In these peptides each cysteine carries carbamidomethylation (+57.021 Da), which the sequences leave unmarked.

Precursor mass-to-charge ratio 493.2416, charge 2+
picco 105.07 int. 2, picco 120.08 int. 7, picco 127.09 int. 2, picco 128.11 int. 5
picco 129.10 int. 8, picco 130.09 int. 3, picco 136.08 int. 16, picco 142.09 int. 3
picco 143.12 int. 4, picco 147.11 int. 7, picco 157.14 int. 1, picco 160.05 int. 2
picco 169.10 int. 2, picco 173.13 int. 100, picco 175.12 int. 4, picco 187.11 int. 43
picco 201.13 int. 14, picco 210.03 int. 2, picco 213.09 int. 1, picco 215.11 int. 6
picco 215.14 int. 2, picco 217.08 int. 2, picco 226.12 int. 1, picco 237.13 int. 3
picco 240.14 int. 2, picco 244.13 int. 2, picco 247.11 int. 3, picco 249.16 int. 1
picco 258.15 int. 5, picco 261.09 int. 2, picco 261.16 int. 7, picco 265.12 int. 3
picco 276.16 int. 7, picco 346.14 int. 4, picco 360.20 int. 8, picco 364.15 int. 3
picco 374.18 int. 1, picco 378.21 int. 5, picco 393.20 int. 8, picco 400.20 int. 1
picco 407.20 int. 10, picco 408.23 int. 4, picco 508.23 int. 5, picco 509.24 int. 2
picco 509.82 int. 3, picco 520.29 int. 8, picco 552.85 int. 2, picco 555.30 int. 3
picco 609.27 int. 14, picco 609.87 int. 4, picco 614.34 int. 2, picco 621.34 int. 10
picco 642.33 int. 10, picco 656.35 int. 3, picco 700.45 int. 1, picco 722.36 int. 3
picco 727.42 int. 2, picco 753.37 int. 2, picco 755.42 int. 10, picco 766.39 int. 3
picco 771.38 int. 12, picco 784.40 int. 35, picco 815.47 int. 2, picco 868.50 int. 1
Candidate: DVDTFFNK
Assignment confidence: 99%
Modifications: none
Molecular formula: C45H64N10O15
Calculated monoisotopic mass: 984.4553 Da
Precursor error: +13.6 ppm
Share of listed intensity explained: 25%
Cleavages seen: 6 of 7
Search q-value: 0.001
Source protein: 2-succinyl-5-enolpyruvyl-6-hydroxy-3-cyclohexene-1-carboxylate synthase (menD, A0A7Z8CZF7)
Species: Carnobacterium divergens
Fragment matches:
- 187.11: a2
- 771.38: y6
- 129.10: y1-H2O
- 261.16: y2
- 147.11: y1
- 120.08: immonium F
- 215.11: b2
- 346.14: internal DTF-H2O
- 408.23: y3
- 555.30: y4
- 656.35: y5
- 130.09: y1-NH3
- 364.15: internal DTF
- 753.37: y6-H2O
- 244.13: y2-NH3
Probably mixed in: GADRIELITDSMR (3+), giving y1 175.12, y3 393.20, b4 400.20, y4 508.23, y5 609.27, b6 642.33, y6 722.36, b7 755.42, b8 868.50

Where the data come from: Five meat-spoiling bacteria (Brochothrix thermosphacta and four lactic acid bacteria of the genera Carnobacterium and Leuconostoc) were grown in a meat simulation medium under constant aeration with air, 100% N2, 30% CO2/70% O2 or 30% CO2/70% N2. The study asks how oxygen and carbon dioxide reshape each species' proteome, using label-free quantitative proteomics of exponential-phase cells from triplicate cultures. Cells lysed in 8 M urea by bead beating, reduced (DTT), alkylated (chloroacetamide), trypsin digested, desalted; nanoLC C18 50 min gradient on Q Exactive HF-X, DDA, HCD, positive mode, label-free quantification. Sample details: material: bacterial cells; medium: meat simulation medium; time: exponential growth phase. The enzyme used for digestion was trypsin. Instrument and fragmentation method: Q Exactive HF-X, HCD.